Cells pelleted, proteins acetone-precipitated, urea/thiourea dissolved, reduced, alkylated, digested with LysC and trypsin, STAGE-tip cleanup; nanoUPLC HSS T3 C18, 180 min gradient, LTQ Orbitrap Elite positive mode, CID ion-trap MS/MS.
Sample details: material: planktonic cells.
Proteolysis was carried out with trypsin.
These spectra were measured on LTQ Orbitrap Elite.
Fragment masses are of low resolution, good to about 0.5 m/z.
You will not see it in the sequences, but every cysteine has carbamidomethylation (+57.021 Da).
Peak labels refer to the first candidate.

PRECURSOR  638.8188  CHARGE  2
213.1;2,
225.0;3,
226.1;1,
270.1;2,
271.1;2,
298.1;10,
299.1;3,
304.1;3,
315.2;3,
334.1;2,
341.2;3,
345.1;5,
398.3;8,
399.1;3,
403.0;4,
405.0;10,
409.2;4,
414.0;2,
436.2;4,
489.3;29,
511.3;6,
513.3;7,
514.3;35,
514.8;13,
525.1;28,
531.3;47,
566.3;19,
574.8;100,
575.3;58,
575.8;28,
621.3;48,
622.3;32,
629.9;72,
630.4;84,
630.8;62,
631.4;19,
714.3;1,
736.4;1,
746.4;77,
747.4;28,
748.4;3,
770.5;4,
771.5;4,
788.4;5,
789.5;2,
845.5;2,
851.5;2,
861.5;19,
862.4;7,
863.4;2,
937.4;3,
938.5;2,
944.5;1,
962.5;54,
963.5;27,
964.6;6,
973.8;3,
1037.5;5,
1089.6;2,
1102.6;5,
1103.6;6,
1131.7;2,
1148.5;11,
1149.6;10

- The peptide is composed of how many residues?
  10 residues.

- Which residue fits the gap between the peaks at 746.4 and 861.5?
  The gap is 115.1, which matches aspartate (D), residue mass 115.0.

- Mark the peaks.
  304.1: y2, 489.3: y4, 746.4: y6, 861.5: y7, 962.5: y8, 1148.5: y9, 574.8: y9^2, 315.2: b2, 531.3: b4, 788.4: b6, 845.5: b7, 1102.6: b9, 944.5: y8-H2O, 298.1: b2-NH3, 398.3: b3-H2O, 513.3: b4-H2O, 514.3: b4-NH3, 770.5: b6-H2O, 629.9: precursor-H2O^2, 747.4: y6 M+1, 789.5: b6 M+1, 862.4: y7 M+1, 963.5: y8 M+1, 1149.6: y9 M+1

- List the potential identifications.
  KWTDKEGQER [99%]

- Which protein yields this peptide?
  Single-stranded DNA-binding protein (BAE27_03415, A0A1E7YPR1), residues 85 to 94; number of other genes with the same peptide: 2.

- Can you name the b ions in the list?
  b2, b4, b6, b7 and b9.

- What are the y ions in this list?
  y2, y4, y6, y7, y8 and y9.

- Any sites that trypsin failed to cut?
  2, C-terminal to K1 and K5.